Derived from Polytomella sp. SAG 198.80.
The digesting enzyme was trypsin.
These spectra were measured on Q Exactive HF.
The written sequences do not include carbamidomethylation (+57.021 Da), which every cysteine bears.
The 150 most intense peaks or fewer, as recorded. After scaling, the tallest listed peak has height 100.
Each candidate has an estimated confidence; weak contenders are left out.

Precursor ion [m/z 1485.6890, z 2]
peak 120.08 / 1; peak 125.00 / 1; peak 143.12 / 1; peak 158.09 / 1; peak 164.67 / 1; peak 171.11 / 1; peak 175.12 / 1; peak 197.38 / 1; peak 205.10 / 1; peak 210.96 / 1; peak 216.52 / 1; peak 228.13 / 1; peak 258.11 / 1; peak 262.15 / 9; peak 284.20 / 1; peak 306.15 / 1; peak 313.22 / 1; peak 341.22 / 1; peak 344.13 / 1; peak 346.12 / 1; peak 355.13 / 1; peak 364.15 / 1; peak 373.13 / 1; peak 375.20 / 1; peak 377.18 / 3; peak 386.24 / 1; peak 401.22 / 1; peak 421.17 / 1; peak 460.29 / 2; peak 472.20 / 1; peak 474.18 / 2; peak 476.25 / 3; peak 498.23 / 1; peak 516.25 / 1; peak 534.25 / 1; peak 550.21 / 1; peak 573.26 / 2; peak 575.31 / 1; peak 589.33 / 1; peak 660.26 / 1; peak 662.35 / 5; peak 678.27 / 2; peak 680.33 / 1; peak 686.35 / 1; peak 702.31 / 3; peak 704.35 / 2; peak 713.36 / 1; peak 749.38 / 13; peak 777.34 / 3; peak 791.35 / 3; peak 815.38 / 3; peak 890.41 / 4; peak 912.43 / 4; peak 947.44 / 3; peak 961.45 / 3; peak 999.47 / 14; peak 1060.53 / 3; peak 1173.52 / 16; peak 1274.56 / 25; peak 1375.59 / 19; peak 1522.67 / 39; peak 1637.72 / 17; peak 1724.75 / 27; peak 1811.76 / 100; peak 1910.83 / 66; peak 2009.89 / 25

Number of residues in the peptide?
Residue count: 27.

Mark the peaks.
175.12 = y1, 262.15 = y2, 377.18 = y3, 476.25 = y4, 1173.52 = y10, 1274.56 = y11, 1375.59 = y12, 1522.67 = y13, 1637.72 = y14, 1724.75 = y15, 1811.76 = y16, 1910.83 = y17, 2009.89 = y18, 171.11 = b2, 284.20 = b3, 341.22 = b4, 589.33 = b6, 704.35 = b7, 961.45 = b9, 1060.53 = b10, 158.09 = y1-NH3, 686.35 = b7-H2O, 815.38 = b8-H2O, 143.12 = a2, 205.10 = GF internal, 228.13 = QV internal, 258.11 = EQ internal, 346.12 = TDE internal, 364.15 = FTD internal, 373.13 = DEQ internal, 421.17 = GFTD internal, 472.20 = DEQV internal, 474.18 = TDEQ internal, 120.08 = Imm-F

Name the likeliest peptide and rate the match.
GILGFTDEQVVSSDFTTCSYSSIVDSR
Match confidence: very high
Alternative assignments: none close

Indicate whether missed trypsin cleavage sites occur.
Missed cleavages: none.

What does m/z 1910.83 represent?
The peak at m/z 1910.83 belongs to y17, i.e. the last 17 residues (VSSDFTTCSYSSIVDSR), charge 1+.

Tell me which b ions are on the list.
b2, b3, b4, b6, b7, b9 and b10.

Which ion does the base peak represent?
Ion: y16. m/z: 1811.76. Corresponds to the last 16 residues (SSDFTTCSYSSIVDSR), charge 1+.